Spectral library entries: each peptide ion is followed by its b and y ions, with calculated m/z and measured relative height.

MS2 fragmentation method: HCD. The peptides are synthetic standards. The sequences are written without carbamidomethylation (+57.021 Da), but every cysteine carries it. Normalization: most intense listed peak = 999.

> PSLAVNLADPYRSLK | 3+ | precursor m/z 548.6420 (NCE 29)
{147.113, 110} [y1],{185.092, 270} [b2],{298.176, 120} [b3]
{347.229, 30} [y3],{369.213, 210} [b4],{382.227, 759} [y6 2+]
{439.740, 70} [y7 2+],{468.282, 120} [b5],{475.259, 70} [y8 2+]
{503.330, 30} [y4],{531.801, 70} [y9 2+],{582.325, 400} [b6]
{588.822, 200} [y10 2+],{638.356, 270} [y11 2+],{649.349, 10} [b12 2+]
{666.393, 70} [y5],{673.875, 519} [y12 2+],{692.865, 30} [b13 2+]
{695.409, 130} [b7],{730.417, 619} [y13 2+],{749.407, 10} [b14 2+]
{763.446, 999} [y6],{773.933, 989} [y14 2+],{878.473, 450} [y7]
{881.473, 90} [b9],{949.510, 320} [y8],{1062.594, 90} [y9]
{1176.637, 140} [y10],{1275.706, 20} [y11]

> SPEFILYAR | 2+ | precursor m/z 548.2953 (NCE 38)
{175.119, 380} [y1],{185.092, 629} [b2],{246.156, 150} [y2]
{314.135, 569} [b3],{409.219, 440} [y3],{461.203, 120} [b4]
{504.779, 70} [y8 2+],{522.303, 919} [y4],{574.287, 20} [b5]
{635.388, 769} [y5],{782.456, 999} [y6],{911.499, 669} [y7]
{921.472, 20} [b8],{1008.551, 40} [y8]

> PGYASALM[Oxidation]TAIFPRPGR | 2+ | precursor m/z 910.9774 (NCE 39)
{155.081, 810} [b2],{175.119, 533} [y1],{318.145, 999} [b3]
{329.193, 444} [y3],{389.182, 377} [b4],{457.272, 78} [y8 2+]
{476.214, 200} [b5],{547.251, 244} [b6],{582.347, 144} [y5]
{660.335, 189} [b7],{729.415, 133} [y6],{913.537, 189} [y8]
{1014.584, 178} [y9]

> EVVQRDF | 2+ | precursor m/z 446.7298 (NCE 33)
{166.086, 40} [y1],{229.118, 100} [b2],{281.113, 40} [y2]
{332.674, 60} [y5 2+],{437.214, 320} [y3],{565.273, 989} [y4]
{664.341, 999} [y5],{727.373, 20} [b6],{763.410, 90} [y6]

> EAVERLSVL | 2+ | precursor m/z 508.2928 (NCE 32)
{132.102, 30} [y1],{201.087, 360} [b2],{300.155, 70} [b3]
{393.211, 10} [b7 2+],{429.198, 20} [b4],{587.388, 869} [y5]
{716.430, 999} [y6],{785.415, 20} [b7],{815.499, 420} [y7]
{886.536, 50} [y8]